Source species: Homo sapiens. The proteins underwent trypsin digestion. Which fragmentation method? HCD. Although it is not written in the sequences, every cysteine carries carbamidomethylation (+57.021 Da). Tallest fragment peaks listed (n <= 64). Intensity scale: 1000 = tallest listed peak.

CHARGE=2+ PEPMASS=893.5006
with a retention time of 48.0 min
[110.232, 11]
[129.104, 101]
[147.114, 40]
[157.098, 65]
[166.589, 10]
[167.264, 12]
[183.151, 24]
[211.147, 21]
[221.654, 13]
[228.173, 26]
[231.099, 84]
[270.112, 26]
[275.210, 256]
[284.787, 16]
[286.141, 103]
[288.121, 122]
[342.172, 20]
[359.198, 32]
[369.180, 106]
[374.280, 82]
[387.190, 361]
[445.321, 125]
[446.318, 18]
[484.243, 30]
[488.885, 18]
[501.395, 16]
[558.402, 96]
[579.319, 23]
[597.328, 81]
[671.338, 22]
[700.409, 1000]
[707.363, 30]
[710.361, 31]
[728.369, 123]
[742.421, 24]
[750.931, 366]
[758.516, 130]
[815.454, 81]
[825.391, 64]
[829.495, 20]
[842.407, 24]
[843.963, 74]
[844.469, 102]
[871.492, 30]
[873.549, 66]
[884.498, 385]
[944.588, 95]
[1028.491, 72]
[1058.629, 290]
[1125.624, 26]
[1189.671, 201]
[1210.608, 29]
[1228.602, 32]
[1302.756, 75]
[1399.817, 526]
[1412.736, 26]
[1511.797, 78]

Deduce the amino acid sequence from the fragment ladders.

With m/z 893.5006 and charge 2+, the precursor has a neutral mass of 1784.987 Da.

y ions read from the C-terminal end; the starting point is water plus a proton (19.018):
y1 147.114: +128.096 = K
y2 275.210: +128.096 = K
y3 374.280: +99.070 = V
y4 445.321: +71.041 = A
y5 558.402: +113.081 = L/I
y7 758.516: +200.114 = a gap, perhaps L/I + S, or T + V
y8 873.549: +115.033 = D
y9 944.588: +71.039 = A
y10 1058.629: +114.041 = N
y11 1189.671: +131.042 = M
y12 1302.756: +113.085 = L/I
y13 1399.817: +97.061 = P
What is left from the last y ion to MH+: 386.18 = an unread stretch

For the b series, read from the N-terminus and start from a proton (1.007):
b(n) 157.098: +156.091 = a gap, perhaps R, or G + V
b(n) 286.141: +129.043 = E
b(n) 387.190: +101.049 = T
b(n) 484.243: +97.053 = P
b(n) 597.328: +113.085 = L/I
b(n) 728.369: +131.041 = M
b(n) 842.407: +114.038 = N
b(n) 1028.491: +186.084 = a gap, perhaps W, or A + D, or E + G, or S + V
b(n) 1228.602: +200.111 = a gap, perhaps L/I + S, or T + V
b(n) 1412.736: +184.134 = a gap, perhaps A + L/I
b(n) 1511.797: +99.061 = V
Beyond the last b ion, up to the whole peptide (MH+, less water): 256.19 = maybe K + K

So far the sequence reads {156.091}ETPLMNAD{200.111}LAVKK, with masses in place of the unread parts. I and L are not distinguished.

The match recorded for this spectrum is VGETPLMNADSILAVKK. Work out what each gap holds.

Gap 156.091 -> VG (156.090)
Gap 200.111 -> SI (200.116)
Whole peptide: calculated 1784.971 Da, measured 1784.987.

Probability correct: 0.99
Marked peaks: a2+ at 129.104; y1+ at 147.114; b2+ at 157.098; int(PL-CO) at 183.151; int(PL) at 211.147; int(VK) at 228.173; int(ET) at 231.099; int(GET-H2O) at 270.112; y2+ at 275.210; b3+ at 286.141; int(GET) at 288.121; a4+ at 359.198; b4-H2O+ at 369.180; y3+ at 374.280; b4+ at 387.190; y4+ at 445.321; b5+ at 484.243; y5+ at 558.402; b6-H2O+ at 579.319; b6+ at 597.328; y13++ at 700.409; b7-H2O+ at 710.361; b7+ at 728.369; y14-NH3++ at 742.421; y14++ at 750.931; y7+ at 758.516; y15++ at 815.454; b8-NH3+ at 825.391; b8+ at 842.407; y16++ at 843.963; y16++ iso1 at 844.469; y8+ at 873.549; prec-H2O++ at 884.498; y9+ at 944.588; b10+ at 1028.491; y10+ at 1058.629; y11+ at 1189.671; b12+ at 1228.602; y12+ at 1302.756; y13+ at 1399.817; b14+ at 1412.736; b15+ at 1511.797